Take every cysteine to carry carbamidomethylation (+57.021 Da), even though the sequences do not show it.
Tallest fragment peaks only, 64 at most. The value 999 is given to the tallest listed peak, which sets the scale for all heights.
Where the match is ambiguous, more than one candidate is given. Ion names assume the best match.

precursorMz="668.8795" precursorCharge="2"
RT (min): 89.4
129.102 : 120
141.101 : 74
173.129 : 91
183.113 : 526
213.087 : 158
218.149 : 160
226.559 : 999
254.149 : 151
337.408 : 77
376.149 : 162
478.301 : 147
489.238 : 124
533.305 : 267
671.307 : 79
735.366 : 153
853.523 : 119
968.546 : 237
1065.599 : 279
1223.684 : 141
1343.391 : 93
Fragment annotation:
mz,ion
218.15,y2+ +AK
478.30,y4+ +FI
853.52,y7+ +YLV
968.55,y8+ +D
1065.60,y9+ +P
533.31,y9++
1223.68,y11+ +SA
129.10,y1-H2O+
183.11,b2-H2O+
254.15,b3-H2O+
173.13,a2+
213.09,internal PD
376.15,internal PDY
489.24,internal PDYL
Candidate: ISAPDYLVFIAK
Estimated confidence: 0.99
Alternative assignments: none in contention
Molecular formula: C65H101N13O17
Calculated mass: 1335.7438 Da
Error: +0.5 ppm
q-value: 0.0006
Order not shown by the fragments: S2-A3, Y6-V8, F9-I10, A11-K12

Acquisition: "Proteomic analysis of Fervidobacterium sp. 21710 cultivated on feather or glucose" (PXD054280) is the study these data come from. The study asks which enzymes the thermophilic anaerobic bacterium Fervidobacterium sp. 21710 uses to degrade chicken feather keratin. Cells were grown with feather or glucose as sole carbon source, and both the cellular proteome and the exoproteome were analysed by label-free shotgun proteomics and compared between feather and glucose cultures. Proteins extracted by bead-beating, short SDS-PAGE migration, single band excised, cysteines alkylated, trypsin digestion; peptides analysed on Orbitrap Exploris 480 in data-dependent mode; spectral counting. Sample details: organism: Fervidobacterium sp; strain: DSM 21710; genome: CP126500. Proteolysis: trypsin. Instrument used: Orbitrap Exploris 480.